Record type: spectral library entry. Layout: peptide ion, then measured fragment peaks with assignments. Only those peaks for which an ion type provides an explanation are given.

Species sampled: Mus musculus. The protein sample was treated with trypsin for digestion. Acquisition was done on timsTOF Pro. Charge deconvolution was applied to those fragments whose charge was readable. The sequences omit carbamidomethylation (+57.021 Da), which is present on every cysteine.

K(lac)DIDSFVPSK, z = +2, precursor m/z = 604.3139
316.148(5%) (b2)
331.198(13%) (y3)
429.234(2%) (b3)
430.270(1%) (y4)
544.256(3%) (b4)
595.314(4%) (p-H2O 2+)
631.287(1%) (b5)
664.364(3%) (y6)
760.351(2%) (b6-H2O)
778.359(1%) (b6)
779.396(9%) (y7)
849.429(1%) (a7)
859.411(2%) (b7-H2O)
877.433(9%) (b7)
892.481(6%) (y8)
1007.504(3%) (y9)
1207.619(100%) (p)
Assignment confidence: fairly high, 90%

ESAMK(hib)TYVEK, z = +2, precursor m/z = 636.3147
258.145(1%) (y2-H2O)
270.108(3%) (b3-H2O)
276.156(5%) (y2)
288.119(4%) (b3)
375.224(7%) (y3)
391.167(1%) (a4)
401.149(5%) (b4-H2O)
417.218(1%) (int(AMK(hib)))
419.161(3%) (b4)
504.249(1%) (int(SAMK(hib)))
538.287(17%) (y4)
605.296(2%) (a5)
633.292(7%) (b5)
716.327(10%) (b6-H2O)
734.339(3%) (b6)
835.457(7%) (y6-H2O)
853.467(50%) (y6)
879.393(4%) (b7-H2O)
897.402(2%) (b7)
966.498(4%) (y7-H2O)
978.462(6%) (b8-H2O)
984.508(37%) (y7)
996.474(3%) (b8)
1037.536(5%) (y8-H2O)
1055.545(35%) (y8)
1107.503(2%) (b9-H2O)
1124.572(1%) (y9-H2O)
1125.513(2%) (b9)
1142.577(12%) (y9)
1271.620(100%) (p)
Assignment confidence: fairly high, 85%